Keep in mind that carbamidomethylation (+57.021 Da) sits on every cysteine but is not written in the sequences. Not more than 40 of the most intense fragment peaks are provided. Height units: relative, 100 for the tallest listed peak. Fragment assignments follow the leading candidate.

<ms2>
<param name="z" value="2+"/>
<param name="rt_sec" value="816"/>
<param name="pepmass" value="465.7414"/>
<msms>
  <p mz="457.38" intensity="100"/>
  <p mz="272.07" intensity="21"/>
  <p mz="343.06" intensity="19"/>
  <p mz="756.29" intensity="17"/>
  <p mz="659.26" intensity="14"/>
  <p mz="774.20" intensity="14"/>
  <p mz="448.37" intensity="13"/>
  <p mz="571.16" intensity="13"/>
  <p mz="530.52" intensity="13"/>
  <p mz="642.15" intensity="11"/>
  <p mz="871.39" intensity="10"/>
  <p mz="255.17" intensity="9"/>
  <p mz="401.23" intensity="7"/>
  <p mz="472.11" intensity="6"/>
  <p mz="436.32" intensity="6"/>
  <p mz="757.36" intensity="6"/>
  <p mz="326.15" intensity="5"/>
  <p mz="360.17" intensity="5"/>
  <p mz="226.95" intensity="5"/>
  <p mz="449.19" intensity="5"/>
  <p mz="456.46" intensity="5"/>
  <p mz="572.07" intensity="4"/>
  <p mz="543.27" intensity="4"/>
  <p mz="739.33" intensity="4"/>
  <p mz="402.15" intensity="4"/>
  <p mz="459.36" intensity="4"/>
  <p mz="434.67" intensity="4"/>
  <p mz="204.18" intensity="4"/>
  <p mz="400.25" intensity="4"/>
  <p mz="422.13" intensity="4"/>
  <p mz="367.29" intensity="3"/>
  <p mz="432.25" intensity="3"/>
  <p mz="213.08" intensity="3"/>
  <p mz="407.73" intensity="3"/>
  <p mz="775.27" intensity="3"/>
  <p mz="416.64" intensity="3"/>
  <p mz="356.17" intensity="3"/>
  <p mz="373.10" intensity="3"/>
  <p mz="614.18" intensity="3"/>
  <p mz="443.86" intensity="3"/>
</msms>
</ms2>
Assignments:
- 255.17: b2-NH3
- 272.07: b2
- 343.06: y3-NH3
- 360.17: y3
- 373.10: a3
- 401.23: b3
- 472.11: b4
- 571.16: b5
- 572.07: b5 iso1
- 642.15: b6
- 659.26: y6
- 739.33: b7-NH3
- 756.29: b7
- 774.20: y7
- 775.27: y7 iso1
Candidate peptides:
1) RDEAVANR | confident, 99%
Mods: none | Elemental formula: C36H63N15O14 | Monoisotopic mass: 929.4679 Da | Explained intensity: 41% | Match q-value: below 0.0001 | Protein: Dephospho-CoA kinase (coaE, O34932) | Position in protein: 100-107 | Organism: Bacillus subtilis | Measured neutral mass: 929.468 Da | Order not shown by the fragments: none

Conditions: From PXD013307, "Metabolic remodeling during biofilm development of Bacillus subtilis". Material from Bacillus subtilis subsp. subtilis NCIB 3610 = ATCC 6051 = DSM 10 was analysed. The sample: strain: NCIB 3610; material: pellicle biofilm cells; time: 32 h. The sample was digested using trypsin. Fragmented by HCD. MS2 resolution: low (0.5 m/z tolerance).